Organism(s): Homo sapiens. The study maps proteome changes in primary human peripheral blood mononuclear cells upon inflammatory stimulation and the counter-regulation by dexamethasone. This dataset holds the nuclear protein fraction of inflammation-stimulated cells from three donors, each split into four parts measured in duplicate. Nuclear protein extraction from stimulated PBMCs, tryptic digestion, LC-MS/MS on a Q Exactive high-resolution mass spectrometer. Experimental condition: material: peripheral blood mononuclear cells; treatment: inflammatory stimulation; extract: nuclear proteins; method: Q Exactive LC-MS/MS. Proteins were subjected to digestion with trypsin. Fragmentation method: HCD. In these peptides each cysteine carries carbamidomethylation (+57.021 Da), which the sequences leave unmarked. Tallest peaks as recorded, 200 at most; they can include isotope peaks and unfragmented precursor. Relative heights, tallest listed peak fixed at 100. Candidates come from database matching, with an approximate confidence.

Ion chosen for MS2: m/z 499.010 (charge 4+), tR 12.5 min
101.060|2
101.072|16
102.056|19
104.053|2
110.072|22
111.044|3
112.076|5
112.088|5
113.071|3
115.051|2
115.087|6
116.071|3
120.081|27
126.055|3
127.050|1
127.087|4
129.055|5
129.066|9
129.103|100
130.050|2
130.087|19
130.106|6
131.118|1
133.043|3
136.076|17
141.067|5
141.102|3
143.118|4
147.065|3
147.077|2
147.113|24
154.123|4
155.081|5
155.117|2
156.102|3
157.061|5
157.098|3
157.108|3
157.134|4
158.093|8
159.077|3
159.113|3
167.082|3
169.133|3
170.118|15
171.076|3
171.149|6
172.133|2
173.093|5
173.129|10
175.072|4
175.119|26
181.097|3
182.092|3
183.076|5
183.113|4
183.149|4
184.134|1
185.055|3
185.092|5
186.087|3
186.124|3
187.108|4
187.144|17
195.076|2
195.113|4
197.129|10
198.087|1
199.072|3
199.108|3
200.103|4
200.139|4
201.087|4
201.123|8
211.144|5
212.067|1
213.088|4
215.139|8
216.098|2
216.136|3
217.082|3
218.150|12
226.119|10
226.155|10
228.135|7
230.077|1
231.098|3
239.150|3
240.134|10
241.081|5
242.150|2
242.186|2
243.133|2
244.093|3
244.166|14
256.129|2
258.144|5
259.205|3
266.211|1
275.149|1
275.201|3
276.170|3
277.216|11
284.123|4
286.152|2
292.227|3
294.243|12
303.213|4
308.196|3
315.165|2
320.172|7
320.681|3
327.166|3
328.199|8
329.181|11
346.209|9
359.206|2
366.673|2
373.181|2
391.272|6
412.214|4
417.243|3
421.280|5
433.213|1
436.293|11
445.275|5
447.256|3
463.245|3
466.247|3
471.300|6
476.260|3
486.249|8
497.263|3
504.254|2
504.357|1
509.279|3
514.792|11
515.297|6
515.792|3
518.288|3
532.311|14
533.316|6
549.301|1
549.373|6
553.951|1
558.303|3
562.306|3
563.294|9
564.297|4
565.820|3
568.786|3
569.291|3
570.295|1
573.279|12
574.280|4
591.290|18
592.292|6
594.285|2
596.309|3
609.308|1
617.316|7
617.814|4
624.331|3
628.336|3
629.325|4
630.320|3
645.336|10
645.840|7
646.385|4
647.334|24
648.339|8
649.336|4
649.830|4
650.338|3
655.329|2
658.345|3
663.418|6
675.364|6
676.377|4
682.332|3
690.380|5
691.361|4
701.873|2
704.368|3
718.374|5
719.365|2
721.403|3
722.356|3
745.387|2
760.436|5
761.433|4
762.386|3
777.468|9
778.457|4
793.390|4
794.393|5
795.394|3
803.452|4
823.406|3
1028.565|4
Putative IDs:
1. RYPSSISSSPQKDLTQAK: strong
Calculated mass: 1992.0276 Da | Explained intensity: 33% | Bond coverage: 12 of 17 | From protein: Ubiquitin-associated protein 2-like (UBAP2L, Q14157) | Protein's organism: Homo sapiens | Neutral mass: 1992.011 Da | Stretches of unproven order: R1-Y2, P3-S4, P10-Q11, D13-L14
Labelled peaks: [(129.103, "y1-H2O"), (147.113, "y1"), (130.087, "y1-NH3"), (591.290, "b5"), (136.076, "immonium Y"), (101.072, "immonium Q"), (218.150, "y2"), (573.279, "b5-H2O"), (329.181, "y3-NH3"), (514.792, "y9^2"), (645.336, "y12^2"), (346.209, "y3"), (563.294, "a5"), (486.249, "b4-H2O"), (328.199, "y3-H2O"), (201.123, "y2-NH3"), (320.172, "b2"), (645.840, "y12^2 isotope"), (675.364, "y6"), (592.292, "b5 isotope"), (515.297, "y9^2 isotope"), (130.106, "y1-H2O isotope"), (112.088, "immonium R-NH3"), (676.377, "a6"), (200.139, "y2-H2O"), (574.280, "b5-H2O isotope"), (803.452, "y7"), (564.297, "a5 isotope"), (1028.565, "y9"), (658.345, "y6-NH3"), (497.263, "y14^3"), (476.260, "a4"), (447.256, "y4"), (558.303, "y10^2"), (704.368, "b6"), (701.873, "y13^2"), (504.254, "b4"), (745.387, "y14^2"), (549.301, "y10-H2O^2")]